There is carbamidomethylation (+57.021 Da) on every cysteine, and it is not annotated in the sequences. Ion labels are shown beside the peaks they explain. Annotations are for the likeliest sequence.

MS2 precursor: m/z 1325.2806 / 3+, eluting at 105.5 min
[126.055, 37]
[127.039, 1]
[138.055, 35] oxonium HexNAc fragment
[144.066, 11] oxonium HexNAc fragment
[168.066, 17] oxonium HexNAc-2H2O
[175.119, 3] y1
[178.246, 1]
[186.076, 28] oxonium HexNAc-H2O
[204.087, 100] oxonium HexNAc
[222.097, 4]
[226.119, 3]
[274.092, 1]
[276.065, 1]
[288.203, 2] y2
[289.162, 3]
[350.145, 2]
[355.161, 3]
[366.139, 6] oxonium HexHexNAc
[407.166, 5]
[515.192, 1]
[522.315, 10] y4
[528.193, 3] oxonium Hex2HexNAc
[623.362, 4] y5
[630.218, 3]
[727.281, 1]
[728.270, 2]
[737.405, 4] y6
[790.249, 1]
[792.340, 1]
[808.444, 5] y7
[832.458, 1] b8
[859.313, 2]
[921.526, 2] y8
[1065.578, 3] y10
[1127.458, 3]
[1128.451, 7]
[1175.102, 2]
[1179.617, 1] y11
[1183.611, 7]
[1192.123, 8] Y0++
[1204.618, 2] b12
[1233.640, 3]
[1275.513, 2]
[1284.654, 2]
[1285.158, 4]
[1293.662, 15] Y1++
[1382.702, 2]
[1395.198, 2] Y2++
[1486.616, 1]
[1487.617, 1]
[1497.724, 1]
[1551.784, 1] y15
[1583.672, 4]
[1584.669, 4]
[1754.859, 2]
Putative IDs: {"LGLSFNSISAVDNGSLANTPHLR with an N-glycan of about 1591 Da, composition not settled": "probable"}
Observed mass: 3972.820 Da

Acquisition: Sample species: Homo sapiens. Conditions of this sample: material: intervertebral disc; extract: 4M guanidine hydrochloride extract, tryptic peptides; fraction: high pH reversed-phase fraction 2. Digestion was done with trypsin. Instrument: Orbitrap Fusion Lumos; fragmentation: HCD.